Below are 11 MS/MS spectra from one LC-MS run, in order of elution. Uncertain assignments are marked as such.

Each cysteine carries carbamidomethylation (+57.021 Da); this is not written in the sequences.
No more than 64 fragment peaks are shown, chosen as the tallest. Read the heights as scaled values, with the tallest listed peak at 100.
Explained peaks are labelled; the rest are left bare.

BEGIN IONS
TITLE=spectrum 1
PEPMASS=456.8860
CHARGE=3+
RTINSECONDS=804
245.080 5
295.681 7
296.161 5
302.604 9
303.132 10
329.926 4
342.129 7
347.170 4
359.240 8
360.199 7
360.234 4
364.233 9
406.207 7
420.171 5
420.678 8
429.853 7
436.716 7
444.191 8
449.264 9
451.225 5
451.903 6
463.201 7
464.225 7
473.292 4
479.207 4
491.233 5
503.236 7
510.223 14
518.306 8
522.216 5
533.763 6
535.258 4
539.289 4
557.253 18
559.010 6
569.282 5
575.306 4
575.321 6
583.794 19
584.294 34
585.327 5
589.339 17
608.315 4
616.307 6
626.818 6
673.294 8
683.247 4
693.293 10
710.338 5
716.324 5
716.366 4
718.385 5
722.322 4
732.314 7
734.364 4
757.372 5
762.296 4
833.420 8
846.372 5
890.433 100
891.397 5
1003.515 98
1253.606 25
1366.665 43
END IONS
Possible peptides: none found

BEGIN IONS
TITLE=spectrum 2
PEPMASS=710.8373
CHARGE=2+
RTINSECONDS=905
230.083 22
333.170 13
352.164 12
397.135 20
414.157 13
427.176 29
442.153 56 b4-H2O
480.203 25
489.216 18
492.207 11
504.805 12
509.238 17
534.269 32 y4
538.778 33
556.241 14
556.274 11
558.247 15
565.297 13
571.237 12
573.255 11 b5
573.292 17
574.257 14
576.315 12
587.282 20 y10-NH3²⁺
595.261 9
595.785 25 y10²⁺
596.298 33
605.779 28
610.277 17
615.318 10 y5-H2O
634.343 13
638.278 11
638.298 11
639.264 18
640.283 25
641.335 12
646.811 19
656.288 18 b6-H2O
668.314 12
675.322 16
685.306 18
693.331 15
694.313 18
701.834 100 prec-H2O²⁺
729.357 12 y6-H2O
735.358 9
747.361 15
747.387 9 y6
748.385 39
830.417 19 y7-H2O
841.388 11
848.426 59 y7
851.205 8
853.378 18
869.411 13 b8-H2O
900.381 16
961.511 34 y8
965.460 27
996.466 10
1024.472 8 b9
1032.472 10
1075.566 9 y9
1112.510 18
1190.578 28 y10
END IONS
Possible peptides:
- ETN(deam)NLTNVHSYK | 85%
- ETNN(deam)LTNVHSYK | 15%
Elemental formula: C60H93N17O23 | Theoretical neutral mass: 1419.6630 Da | Bond coverage: 7 of 11 | Order not shown by the fragments: E1-T2, N7-V8, S10-K12

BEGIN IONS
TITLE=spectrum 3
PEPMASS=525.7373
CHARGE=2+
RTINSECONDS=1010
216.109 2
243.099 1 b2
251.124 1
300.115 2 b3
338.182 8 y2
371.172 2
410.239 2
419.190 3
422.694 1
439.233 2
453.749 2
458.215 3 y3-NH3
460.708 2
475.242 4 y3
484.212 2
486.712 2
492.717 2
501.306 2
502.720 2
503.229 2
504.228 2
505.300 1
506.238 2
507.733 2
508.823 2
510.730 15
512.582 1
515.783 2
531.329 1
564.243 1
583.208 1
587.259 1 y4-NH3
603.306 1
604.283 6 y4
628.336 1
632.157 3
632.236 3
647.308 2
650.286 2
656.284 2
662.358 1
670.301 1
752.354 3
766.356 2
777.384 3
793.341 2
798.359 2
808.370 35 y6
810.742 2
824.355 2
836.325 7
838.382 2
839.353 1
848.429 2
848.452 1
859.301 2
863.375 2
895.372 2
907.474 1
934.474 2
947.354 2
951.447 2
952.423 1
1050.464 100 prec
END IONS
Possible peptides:
- (+26)-SEGFEHYR | 80%

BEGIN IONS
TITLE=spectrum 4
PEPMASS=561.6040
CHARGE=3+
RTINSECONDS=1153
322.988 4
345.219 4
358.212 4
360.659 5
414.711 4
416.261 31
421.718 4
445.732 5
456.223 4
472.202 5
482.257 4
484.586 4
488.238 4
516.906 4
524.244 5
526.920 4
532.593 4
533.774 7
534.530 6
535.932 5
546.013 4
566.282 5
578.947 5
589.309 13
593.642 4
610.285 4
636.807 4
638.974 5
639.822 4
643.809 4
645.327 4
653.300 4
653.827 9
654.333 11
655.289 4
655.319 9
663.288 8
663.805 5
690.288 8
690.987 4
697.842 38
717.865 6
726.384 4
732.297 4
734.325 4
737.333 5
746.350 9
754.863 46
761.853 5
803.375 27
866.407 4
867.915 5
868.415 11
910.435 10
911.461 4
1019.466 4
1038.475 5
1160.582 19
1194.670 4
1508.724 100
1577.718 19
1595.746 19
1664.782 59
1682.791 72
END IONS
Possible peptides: no confident match

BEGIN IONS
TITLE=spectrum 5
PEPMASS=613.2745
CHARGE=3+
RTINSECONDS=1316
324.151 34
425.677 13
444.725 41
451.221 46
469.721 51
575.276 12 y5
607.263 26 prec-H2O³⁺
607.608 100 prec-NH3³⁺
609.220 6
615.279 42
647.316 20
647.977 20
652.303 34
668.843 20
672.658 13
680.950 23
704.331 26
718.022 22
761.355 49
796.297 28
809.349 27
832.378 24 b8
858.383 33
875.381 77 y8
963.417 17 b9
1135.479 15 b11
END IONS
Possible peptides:
- AM(ox)KDAIEGMN(deam)GQDLDGR | 65%
- AM(ox)KDAIEGMNGQ(deam)DLDGR | 5%

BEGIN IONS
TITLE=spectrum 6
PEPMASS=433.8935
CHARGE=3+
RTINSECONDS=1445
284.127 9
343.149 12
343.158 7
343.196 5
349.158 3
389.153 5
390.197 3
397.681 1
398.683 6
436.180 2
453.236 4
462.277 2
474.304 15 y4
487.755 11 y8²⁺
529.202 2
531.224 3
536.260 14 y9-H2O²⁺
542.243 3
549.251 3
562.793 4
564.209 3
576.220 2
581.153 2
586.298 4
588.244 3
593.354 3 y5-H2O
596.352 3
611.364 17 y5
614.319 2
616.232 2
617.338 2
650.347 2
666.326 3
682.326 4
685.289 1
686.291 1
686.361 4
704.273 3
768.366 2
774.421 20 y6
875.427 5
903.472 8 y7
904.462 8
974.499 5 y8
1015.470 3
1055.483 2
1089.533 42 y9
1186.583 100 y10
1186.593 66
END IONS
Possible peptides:
- IPDAEYHSIVR | 99%
Elemental formula: C58H90N16O18 | Theoretical neutral mass: 1298.6619 Da | Bond coverage: 7 of 10 | Order not shown by the fragments: S8-R11

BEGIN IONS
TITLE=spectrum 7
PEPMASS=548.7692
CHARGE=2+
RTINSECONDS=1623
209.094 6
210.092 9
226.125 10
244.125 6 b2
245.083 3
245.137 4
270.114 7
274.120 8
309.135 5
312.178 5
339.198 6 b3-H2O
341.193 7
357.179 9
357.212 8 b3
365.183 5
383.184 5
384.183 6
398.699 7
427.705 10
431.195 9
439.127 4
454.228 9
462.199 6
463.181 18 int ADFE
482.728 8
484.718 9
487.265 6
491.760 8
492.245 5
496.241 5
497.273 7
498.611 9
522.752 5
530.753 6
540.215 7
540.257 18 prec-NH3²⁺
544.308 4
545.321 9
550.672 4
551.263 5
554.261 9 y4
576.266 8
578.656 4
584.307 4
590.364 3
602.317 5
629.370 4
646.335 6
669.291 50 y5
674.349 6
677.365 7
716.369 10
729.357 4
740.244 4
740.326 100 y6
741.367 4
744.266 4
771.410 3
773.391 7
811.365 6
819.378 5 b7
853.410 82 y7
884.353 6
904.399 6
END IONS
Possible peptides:
- DKIADFEMK | 98%
Elemental formula: C48H77N11O16S | Theoretical neutral mass: 1095.5270 Da | Bond coverage: 5 of 8 | Order not shown by the fragments: D1-K2, F6-E7, M8-K9

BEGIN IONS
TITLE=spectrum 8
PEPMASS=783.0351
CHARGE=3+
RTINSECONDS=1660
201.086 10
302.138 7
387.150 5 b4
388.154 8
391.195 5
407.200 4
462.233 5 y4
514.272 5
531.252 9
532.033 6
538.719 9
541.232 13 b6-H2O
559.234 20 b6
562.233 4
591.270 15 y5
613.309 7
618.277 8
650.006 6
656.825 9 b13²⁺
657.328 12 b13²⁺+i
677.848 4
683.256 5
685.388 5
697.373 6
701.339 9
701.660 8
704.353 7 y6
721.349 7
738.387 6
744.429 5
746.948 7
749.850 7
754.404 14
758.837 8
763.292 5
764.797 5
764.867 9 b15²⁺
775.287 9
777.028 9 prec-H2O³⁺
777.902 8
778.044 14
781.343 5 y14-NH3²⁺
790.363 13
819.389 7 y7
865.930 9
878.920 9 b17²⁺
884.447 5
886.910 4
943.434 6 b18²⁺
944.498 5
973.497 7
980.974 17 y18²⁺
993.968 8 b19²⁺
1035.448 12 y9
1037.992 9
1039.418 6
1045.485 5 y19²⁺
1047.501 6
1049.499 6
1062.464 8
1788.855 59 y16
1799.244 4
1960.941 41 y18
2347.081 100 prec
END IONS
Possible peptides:
- N(deam)AAETAPIKSEQASEDLETADR | 85%
Elemental formula: C95H155N27O42 | Theoretical neutral mass: 2346.0823 Da | Bond coverage: 9 of 21 | Order not shown by the fragments: N1-A3, T5-A6, P7-A13, S14-E15, A20-R22

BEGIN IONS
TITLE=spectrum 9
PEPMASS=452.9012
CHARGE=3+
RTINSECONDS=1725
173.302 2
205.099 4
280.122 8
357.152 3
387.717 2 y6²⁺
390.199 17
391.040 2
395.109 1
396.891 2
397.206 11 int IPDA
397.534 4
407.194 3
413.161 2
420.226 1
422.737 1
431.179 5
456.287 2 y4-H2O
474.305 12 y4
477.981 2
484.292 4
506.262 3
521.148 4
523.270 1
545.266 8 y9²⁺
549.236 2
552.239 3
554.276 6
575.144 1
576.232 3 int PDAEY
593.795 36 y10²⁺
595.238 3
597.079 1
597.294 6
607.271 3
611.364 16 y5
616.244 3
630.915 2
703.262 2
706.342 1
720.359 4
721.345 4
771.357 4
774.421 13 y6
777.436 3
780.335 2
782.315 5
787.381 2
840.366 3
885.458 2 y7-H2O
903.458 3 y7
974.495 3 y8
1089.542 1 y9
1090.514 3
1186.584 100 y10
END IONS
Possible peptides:
- GIPDAEYHSIVR | 99%
Elemental formula: C60H93N17O19 | Theoretical neutral mass: 1355.6834 Da | Bond coverage: 7 of 11 | Order not shown by the fragments: G1-I2, S9-R12

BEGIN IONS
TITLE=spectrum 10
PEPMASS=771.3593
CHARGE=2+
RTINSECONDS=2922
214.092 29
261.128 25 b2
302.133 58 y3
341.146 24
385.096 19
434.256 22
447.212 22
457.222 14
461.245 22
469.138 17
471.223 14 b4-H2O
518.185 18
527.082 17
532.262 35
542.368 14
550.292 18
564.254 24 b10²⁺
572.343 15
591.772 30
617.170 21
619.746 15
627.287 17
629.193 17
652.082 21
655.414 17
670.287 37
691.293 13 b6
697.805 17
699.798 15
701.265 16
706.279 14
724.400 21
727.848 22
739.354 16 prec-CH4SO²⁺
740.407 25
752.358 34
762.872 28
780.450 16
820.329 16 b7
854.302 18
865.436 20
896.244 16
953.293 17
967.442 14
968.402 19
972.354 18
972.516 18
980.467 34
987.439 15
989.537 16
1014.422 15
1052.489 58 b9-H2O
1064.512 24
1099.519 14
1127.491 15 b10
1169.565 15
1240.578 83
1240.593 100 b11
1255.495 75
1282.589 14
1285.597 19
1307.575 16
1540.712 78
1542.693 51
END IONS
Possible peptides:
- LM(ox)DIDSEHLGIPDA | 25%

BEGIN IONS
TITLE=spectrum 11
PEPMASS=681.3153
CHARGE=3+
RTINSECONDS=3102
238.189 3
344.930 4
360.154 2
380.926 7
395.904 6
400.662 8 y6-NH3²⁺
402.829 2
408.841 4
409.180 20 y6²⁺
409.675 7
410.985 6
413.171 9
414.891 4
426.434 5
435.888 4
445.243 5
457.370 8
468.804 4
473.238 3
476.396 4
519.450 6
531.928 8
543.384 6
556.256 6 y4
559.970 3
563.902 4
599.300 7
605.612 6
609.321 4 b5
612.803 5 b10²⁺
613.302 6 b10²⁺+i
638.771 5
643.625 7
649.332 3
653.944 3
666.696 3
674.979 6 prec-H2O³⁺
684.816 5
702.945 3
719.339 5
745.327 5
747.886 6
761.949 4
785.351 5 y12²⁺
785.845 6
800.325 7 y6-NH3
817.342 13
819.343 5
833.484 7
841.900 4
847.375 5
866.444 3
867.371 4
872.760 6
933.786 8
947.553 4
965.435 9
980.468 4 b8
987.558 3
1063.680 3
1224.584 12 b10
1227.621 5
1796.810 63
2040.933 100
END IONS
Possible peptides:
- IIMNHDQQLMFNEDHR as its M+1 isotope | 30%

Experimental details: The sample was obtained from Arabidopsis thaliana. The sample: material: flower buds; genotype: pPCNA1-PCNA1-TagRFP expressing; treatment: pull-down with RFP-Trap; extract: formaldehyde cross-linked RFP-Trap immunoprecipitate. Proteins were subjected to digestion with trypsin. For these measurements the instrument was timsTOF Pro 2.